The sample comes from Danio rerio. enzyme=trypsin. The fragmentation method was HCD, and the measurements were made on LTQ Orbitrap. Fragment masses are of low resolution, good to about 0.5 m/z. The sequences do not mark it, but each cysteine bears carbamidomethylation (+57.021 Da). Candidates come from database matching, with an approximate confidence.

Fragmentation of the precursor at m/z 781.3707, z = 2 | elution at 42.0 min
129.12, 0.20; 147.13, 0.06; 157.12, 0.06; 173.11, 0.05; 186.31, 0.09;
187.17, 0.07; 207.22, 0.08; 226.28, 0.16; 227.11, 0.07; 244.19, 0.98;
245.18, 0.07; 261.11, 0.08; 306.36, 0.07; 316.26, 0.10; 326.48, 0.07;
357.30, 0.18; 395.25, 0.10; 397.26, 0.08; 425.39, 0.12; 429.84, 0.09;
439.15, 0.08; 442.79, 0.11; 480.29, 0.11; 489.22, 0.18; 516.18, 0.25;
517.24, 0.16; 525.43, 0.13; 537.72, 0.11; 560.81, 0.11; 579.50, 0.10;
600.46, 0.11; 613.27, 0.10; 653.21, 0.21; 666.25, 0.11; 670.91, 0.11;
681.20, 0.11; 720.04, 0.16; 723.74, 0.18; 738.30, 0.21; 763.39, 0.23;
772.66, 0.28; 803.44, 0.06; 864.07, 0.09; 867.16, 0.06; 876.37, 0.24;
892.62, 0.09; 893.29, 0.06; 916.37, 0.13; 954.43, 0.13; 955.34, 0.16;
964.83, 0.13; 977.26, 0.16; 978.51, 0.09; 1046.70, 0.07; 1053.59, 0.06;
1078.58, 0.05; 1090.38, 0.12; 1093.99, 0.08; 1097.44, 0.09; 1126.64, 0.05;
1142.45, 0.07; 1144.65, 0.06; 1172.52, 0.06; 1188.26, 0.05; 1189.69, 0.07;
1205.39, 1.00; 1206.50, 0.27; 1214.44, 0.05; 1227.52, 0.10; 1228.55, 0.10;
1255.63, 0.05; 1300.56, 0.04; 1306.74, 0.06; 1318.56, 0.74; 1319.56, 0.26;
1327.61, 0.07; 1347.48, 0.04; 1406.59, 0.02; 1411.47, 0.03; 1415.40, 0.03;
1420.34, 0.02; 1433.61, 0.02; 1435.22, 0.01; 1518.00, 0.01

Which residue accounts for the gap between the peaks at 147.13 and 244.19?
Measured gap 97.06 versus residue mass 97.05: a match to proline (P).

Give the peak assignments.
147.13 y1 | 244.19 y2 | 357.30 y3 | 1046.70 y10 | 516.18 b4 | 876.37 b8 | 977.26 b9 | 489.22 b9++ | 1090.38 b10 | 1205.39 b11 | 1318.56 b12 | 226.28 y2-H2O | 1144.65 y11-NH3 | 1300.56 b12-H2O | 129.12 a1 or y1-H2O | 772.66 precursor-H2O++ | 1206.50 b11 13C | 1319.56 b12 13C

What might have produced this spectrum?
- REDDGTSDTIDIPK: very strong

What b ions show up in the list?
b4, b8, b9, b10, b11 and b12.

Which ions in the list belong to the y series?
y1, y2, y3 and y10.

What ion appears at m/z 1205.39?
m/z 1205.39 represents b11, namely the first 11 residues (REDDGTSDTID), charge 1+.

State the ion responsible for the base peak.
Peak at m/z 1205.39, assigned b11: the first 11 residues (REDDGTSDTID), charge 1+.